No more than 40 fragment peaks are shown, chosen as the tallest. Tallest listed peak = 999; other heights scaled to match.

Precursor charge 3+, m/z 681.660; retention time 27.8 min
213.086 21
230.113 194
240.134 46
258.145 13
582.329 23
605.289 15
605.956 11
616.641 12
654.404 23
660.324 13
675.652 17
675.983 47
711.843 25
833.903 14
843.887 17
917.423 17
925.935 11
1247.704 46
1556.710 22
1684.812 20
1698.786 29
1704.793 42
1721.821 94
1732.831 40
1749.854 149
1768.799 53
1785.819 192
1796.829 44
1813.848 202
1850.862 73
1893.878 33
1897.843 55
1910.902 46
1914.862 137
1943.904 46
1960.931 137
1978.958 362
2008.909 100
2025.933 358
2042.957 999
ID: KESFEGM[Oxidation]KMRSTKQEPN [possible, 50%] or KESFEGMKM[Oxidation]RSTKQEPN [possible, 40%]
Same sequence; the site is what is uncertain.
Protein match: Transmembrane protein 87A (TMEM87A, Q8NBN3)
Organism: Homo sapiens
Neutral mass: 2041.958 Da
Annotation (first sequence): 230.11: y2, 711.84: y12(2+), 1698.79: y14, 1785.82: y15, 1914.86: y16, 258.15: b2, 1684.81: b14, 1813.85: b15, 1910.90: b16, 213.09: y2-NH3, 1721.82: y15-CH4SO, 1768.80: y15-NH3, 1850.86: y16-CH4SO, 1897.84: y16-NH3, 240.13: b2-H2O, 833.90: b14-H2O(2+), 1749.85: b15-CH4SO, 1796.83: b15-NH3, 1893.88: b16-NH3, 660.32: p-CH4SO(3+), 675.65: p-H2O(3+), 675.98: p-NH3(3+), 2042.96: p

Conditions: Species listed for the study: Homo sapiens and Human immunodeficiency virus 1. Keep in mind that nobody digested this sample with a protease before measuring it. Instrument of acquisition: Q Exactive HF.